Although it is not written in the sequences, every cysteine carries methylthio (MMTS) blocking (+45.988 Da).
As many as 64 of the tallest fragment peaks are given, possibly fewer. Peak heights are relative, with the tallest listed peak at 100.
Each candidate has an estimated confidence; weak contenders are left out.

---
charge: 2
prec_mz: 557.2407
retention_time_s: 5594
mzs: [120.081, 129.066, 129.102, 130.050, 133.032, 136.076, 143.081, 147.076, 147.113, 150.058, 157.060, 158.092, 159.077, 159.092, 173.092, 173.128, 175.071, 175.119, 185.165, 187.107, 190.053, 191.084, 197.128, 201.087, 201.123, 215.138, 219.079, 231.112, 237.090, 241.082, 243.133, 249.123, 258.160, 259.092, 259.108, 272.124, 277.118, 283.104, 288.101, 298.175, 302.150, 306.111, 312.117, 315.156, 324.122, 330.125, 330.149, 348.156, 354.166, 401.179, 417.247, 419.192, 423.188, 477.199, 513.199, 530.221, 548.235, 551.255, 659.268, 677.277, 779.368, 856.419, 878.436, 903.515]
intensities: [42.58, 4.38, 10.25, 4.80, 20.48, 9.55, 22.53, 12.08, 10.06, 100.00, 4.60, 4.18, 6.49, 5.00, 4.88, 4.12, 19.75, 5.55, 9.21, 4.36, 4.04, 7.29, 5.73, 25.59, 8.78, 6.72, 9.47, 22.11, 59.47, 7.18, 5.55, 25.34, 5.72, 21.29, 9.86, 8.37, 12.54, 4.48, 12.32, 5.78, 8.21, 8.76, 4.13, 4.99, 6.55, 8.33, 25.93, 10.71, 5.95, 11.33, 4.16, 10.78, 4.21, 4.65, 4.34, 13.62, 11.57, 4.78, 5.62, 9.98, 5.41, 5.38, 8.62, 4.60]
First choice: EFAAEEISSM 0.99
PTMs: none
Chemical formula: C47H72N10O19S
Calculated mass: 1112.4696 Da
Bonds covered: 8 of 9
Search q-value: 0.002
Protein match: Uncharacterized protein (AXG93_3384s1240, A0A176WEL9)
Position in protein: 189-198
Species: Marchantia polymorpha
Measured neutral mass: 1112.467 Da
Termini: one end was not made by the enzyme
Order not fixed by the main ion series: E1-F2
Peak annotations: y1+ (150.058), y2+ (237.090), y3+ (324.122), b2+ (277.118), b3+ (348.156), b4+ (419.192), b5+ (548.235), b6+ (677.277), y2-H2O+ (219.079), y3-H2O+ (306.111), b2-H2O+ (259.108), b4-H2O+ (401.179), b5-H2O+ (530.221), b6-H2O+ (659.268), a2+ (249.123), int. AA (143.081), int. SS-CO (147.076), int. SS-H2O (157.060), int. AE-CO (173.092), int. IS-CO (173.128), int. SS (175.071), int. AE (201.087), int. IS (201.123), int. EI-CO (215.138), int. EE-H2O (241.082), int. EI (243.133), int. EE (259.092), int. AAE (272.124), imm(F) (120.081)

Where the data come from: Sample: Marchantia polymorpha. Proteolysis was carried out with trypsin. Note that the data were acquired on Orbitrap Exploris 480 with HCD fragmentation.